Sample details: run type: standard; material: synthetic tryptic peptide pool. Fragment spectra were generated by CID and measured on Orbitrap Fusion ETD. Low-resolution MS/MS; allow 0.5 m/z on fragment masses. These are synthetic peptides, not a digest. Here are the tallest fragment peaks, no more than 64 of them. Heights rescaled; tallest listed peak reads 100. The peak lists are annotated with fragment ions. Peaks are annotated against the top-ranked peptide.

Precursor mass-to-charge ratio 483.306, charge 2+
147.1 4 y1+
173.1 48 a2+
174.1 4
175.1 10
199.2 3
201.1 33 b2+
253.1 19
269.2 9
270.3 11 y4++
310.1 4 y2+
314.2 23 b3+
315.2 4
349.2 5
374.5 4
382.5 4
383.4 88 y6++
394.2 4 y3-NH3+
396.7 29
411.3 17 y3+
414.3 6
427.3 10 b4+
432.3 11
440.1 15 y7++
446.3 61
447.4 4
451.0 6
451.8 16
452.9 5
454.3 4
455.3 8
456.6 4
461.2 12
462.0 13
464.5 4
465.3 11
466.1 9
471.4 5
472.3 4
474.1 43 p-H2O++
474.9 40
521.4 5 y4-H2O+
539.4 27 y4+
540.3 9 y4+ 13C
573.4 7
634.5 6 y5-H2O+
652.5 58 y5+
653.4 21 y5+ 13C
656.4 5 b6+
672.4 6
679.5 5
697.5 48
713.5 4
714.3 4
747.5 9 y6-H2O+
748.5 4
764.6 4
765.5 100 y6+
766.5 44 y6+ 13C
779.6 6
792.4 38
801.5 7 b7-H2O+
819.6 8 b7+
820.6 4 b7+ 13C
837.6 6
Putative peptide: SLLLKTYK (0.99)
Mods: none
Share of listed intensity explained: 58%
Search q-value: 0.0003
Peptide ends: one end was not made by the enzyme